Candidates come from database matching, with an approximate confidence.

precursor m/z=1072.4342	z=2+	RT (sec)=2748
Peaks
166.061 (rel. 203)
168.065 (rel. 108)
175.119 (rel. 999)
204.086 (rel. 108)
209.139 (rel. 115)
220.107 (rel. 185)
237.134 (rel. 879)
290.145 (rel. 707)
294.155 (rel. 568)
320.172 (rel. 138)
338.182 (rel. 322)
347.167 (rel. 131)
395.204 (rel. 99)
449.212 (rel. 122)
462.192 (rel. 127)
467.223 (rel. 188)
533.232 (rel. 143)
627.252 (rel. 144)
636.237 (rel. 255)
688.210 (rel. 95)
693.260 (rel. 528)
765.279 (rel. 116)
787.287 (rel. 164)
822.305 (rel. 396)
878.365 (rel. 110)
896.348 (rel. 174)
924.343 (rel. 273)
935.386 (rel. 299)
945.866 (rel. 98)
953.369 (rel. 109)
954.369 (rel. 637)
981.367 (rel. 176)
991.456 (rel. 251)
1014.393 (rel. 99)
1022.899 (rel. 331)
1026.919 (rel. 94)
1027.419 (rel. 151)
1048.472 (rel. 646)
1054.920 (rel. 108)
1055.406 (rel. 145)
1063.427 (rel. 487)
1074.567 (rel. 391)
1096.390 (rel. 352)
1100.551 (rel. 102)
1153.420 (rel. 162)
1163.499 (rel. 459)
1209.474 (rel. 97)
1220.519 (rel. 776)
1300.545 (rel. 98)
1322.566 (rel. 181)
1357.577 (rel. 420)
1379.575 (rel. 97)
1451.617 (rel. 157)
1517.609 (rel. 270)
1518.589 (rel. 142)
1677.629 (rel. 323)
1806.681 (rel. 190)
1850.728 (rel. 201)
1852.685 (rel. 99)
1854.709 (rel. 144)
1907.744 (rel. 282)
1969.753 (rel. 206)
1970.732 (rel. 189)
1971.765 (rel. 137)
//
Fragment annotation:
175.119: y1
237.134: b2
1220.519: y10
290.145: y2
1048.472: y8
954.369: y15++
693.260: y5
1063.427: p-H2O++
1163.499: y9
1357.577: y11
822.305: y6
1096.390: b9
1022.899: y16++
1677.629: y13
338.182: b3
935.386: y7
1907.744: y15
924.343: b7
1517.609: y12
1969.753: b16
1806.681: y14
467.223: b4
1322.566: b11
981.367: b8
896.348: a7
787.287: b6
1451.617: b12
627.252: b5
1854.709: b15
533.232: y4
320.172: b3-H2O
462.192: y3
449.212: b4-H2O
209.139: a2
953.369: a8
1014.393: y16-NH3++
1209.474: b10
Top candidate: VHTEC[Carbamidomethyl]C[Carbamidomethyl]HGDLLEC[Carbamidomethyl]AD[Carbamidomethyl]DR, very likely, 85%; else VHTEC[Carbamidomethyl]C[Carbamidomethyl]HGDLLEC[Carbamidomethyl]ADD[Carbamidomethyl]R, long shot, 5%
The site of the modification is ambiguous.
Mods: carbamidomethylation on C5, carbamidomethylation on C6, carbamidomethylation on C13 and carbamidomethylation on D15
Chemical formula: C83H130N28O33S3
Calculated monoisotopic mass: 2142.8517 Da
Intensity explained: 73%
Cleavages seen: 16 of 16
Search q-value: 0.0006
Source protein: Albumin (ALB, P02768)
Location: 265-281
Organism: Homo sapiens

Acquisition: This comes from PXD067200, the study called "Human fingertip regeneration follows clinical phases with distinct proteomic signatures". Organism(s): Homo sapiens. Recorded for this sample: material: wound fluid; clinical group: fingertip amputation wound; treatment: silicone finger cap. Proteins were digested with trypsin. Spectra were acquired on Q Exactive HF.